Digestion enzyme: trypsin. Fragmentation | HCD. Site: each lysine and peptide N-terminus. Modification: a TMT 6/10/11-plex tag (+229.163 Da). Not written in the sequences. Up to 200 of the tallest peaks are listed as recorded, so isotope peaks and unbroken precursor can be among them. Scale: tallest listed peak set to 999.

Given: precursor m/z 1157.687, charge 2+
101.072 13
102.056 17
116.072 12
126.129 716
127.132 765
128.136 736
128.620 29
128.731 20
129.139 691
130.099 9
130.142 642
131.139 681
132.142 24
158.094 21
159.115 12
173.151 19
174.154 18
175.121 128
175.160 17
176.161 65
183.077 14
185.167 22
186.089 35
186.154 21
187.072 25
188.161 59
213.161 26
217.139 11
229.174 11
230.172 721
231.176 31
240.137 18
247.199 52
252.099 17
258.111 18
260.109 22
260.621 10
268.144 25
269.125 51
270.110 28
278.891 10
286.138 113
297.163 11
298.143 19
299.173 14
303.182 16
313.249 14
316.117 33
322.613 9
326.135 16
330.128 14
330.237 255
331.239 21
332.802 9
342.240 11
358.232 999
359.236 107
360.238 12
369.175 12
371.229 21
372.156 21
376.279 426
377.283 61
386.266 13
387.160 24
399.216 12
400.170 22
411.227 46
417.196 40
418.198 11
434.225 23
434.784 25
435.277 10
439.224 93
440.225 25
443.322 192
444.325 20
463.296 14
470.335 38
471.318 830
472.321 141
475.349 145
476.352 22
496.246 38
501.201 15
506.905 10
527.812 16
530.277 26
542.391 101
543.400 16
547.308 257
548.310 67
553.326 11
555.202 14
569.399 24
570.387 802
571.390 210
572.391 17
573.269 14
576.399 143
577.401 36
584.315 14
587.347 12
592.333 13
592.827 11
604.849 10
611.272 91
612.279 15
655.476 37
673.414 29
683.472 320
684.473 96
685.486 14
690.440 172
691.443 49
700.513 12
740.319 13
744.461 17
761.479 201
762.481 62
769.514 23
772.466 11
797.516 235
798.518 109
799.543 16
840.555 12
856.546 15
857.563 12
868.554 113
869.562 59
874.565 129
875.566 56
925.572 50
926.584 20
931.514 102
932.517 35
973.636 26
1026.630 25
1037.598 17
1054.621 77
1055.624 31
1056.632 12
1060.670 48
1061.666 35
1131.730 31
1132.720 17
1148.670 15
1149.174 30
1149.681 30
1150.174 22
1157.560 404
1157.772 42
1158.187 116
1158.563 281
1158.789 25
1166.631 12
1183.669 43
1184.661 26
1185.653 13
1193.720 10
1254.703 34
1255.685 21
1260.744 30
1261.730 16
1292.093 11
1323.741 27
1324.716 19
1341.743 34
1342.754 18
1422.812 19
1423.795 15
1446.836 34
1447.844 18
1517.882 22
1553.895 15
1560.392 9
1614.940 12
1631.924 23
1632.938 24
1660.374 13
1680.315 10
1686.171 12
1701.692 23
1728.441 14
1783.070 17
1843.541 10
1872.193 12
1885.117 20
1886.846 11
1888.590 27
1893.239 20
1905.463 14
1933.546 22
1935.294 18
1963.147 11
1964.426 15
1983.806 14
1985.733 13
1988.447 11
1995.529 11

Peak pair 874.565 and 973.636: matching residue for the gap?
The gap comes to 99.071. The residue that fits is valine (V), residue mass 99.068.

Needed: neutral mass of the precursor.
Evaluating 2 × (m/z − 1.00728) gives 2313.359 Da.

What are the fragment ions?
{"376.279": "y1", "475.349": "y2", "576.399": "y3", "690.440": "y4", "761.479": "y5", "874.565": "y6", "973.636": "y7", "1060.670": "y8", "1260.744": "y10", "358.232": "b1", "471.318": "b2", "570.387": "b3", "683.472": "b4", "797.516": "b5", "868.554": "b6", "925.572": "b7", "1054.621": "b8", "1183.669": "b9", "1254.703": "b10", "1341.743": "b11", "1553.895": "b13", "673.414": "y4-NH3", "1037.598": "b8-NH3", "1166.631": "b9-NH3", "1324.716": "b11-NH3", "330.237": "a1", "443.322": "a2", "542.391": "a3", "655.476": "a4", "840.555": "a6", "1026.630": "a8", "1148.670": "parent-H2O^2", "1149.174": "parent-NH3^2", "158.094": "int. NA-CO", "185.167": "int. IV-CO", "186.089": "int. NA", "187.072": "int. GE", "213.161": "int. IV", "258.111": "int. AGE", "299.173": "int. INA", "316.117": "int. GEE", "372.156": "int. NAGE", "101.072": "Q immonium", "102.056": "E immonium", "230.172": "whole tag", "126.129": "reporter ion", "127.132": "reporter ion", "128.136": "reporter ion", "129.139": "reporter ion", "130.142": "reporter ion", "131.139": "reporter ion", "132.142": "reporter ion iso1", "231.176": "whole tag iso1", "331.239": "a1 iso1", "359.236": "b1 iso1", "360.238": "b1 iso2", "377.283": "y1 iso1", "444.325": "a2 iso1", "472.321": "b2 iso1", "476.352": "y2 iso1", "543.400": "a3 iso1", "571.390": "b3 iso1", "572.391": "b3 iso2", "577.401": "y3 iso1", "684.473": "b4 iso1", "691.443": "y4 iso1", "762.481": "y5 iso1", "798.518": "b5 iso1", "869.562": "b6 iso1", "875.566": "y6 iso1", "1055.624": "b8 iso1", "1056.632": "b8 iso2", "1061.666": "y8 iso1", "1149.681": "parent-NH3^2 iso1", "1150.174": "parent-NH3^2 iso2", "1342.754": "b11 iso1"}

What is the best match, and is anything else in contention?
1. QIVINAGEEASVIANTVK (very strong, 99%)